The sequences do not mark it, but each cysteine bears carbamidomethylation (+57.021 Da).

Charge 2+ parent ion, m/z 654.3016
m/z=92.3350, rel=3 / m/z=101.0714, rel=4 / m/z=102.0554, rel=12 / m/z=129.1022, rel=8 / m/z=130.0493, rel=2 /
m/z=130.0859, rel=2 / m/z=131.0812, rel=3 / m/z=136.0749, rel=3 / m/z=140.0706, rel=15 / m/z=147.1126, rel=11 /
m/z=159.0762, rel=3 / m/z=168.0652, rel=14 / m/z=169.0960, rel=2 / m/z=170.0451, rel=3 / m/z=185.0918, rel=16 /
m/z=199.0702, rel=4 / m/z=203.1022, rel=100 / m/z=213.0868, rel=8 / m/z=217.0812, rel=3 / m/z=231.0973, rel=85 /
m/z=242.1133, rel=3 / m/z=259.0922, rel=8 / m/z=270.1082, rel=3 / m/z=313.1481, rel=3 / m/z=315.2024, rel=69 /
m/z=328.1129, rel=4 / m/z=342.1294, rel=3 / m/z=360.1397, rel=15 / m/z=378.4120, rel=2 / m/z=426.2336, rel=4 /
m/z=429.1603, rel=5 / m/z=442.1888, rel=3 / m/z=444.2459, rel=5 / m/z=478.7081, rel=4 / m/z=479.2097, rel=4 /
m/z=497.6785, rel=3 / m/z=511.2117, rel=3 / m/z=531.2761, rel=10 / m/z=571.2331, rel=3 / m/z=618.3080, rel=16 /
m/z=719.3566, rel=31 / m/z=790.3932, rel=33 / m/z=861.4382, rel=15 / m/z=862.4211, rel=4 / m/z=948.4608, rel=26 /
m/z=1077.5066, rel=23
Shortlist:
  TEESAATSSEPAK: 99%
Elemental formula: C52H86N14O25
Calculated monoisotopic mass: 1306.5889 Da
Error: -0.2 ppm
Intensity explained: 84%
Bonds covered: 10 of 12
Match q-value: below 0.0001
Source protein: Myristoylated alanine-rich C-kinase substrate (marcksb, F6NXD5)
Protein positions: 98-110
Precursor neutral mass: 1306.589 Da
Residues whose order the peaks leave open: T1-E2, P11-A12
Fragment matches: {"102.06": "immonium E", "129.10": "y1-H2O+", "130.09": "y1-NH3+", "131.08": "internal SA-CO", "147.11": "y1+", "159.08": "internal SA", "169.10": "internal PA", "199.07": "internal ES-H2O", "203.10": "a2+", "213.09": "b2-H2O+", "217.08": "internal ES", "231.10": "b2+", "259.09": "internal EE", "315.20": "y3+", "342.13": "b3-H2O+", "360.14": "b3+", "426.23": "y4-H2O+", "429.16": "b4-H2O+", "444.25": "y4+", "531.28": "y5+", "571.23": "b6-H2O+", "618.31": "y6+", "719.36": "y7+", "790.39": "y8+", "861.44": "y9+", "948.46": "y10+", "1077.51": "y11+"}

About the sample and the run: This sample is of Danio rerio origin. Proteomics of 6 day old zebrafish larvae comparing a stable C9orf72 knockdown line (C9-miR, synthetic miRNA) with wild-type siblings. The study asks how reduced C9orf72 function alters the larval proteome in an ALS/FTD model. Conditions of this sample: material: whole larvae; time: 6 days post fertilization. Digest: trypsin. Recorded on Q Exactive.